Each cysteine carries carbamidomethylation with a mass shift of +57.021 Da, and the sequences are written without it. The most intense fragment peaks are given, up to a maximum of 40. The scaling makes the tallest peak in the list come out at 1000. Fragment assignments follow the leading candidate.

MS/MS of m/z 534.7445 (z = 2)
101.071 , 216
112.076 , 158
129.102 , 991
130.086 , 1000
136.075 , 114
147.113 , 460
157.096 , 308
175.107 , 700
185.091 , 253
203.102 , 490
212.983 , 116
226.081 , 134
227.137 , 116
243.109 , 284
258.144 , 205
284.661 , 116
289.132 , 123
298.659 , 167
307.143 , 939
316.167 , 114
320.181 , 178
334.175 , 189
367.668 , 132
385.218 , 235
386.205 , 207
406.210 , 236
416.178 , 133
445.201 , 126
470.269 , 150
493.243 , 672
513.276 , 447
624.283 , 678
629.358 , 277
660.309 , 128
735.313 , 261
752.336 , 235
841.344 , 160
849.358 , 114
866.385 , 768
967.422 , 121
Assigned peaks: 147.113 y(1), 307.143 y(2), 406.210 y(3), 493.243 y(4), 624.283 y(5), 752.336 y(6), 866.385 y(7), 967.422 y(8), 203.102 b(2), 445.201 b(4), 129.102 y(1)-H2O, 130.086 y(1)-NH3, 289.132 y(2)-H2O, 735.313 y(6)-NH3, 367.668 y(6)-H2O 2+, 849.358 y(7)-NH3, 185.091 b(2)-H2O, 175.107 a(2), 243.109 internal-NQ, 101.071 imm. Q
Sequence: TTNQMSVCK
Assignment confidence: 0.99
Alternatives: nothing close
Modified residues: only the fixed ones
Molecular formula: C41H73N13O16S2
Mass error: +0.5 ppm
Explained intensity: 71%
Cleavages seen: 8 of 8
Protein: Sarcoplasmic/endoplasmic reticulum calcium ATPase 1 (Atp2a1, Q8R429)
Location: 357-365
Species: Mus musculus
Peptide ends: one end was not made by the enzyme
Order taken from the database: none

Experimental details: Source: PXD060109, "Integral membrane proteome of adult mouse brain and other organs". Taxonomy: Mus musculus. Experimental condition: genotype: wild type; material: skeletal muscle; extract: integral membrane fraction (carbonate-extracted); time: adult. Digestion: trypsin.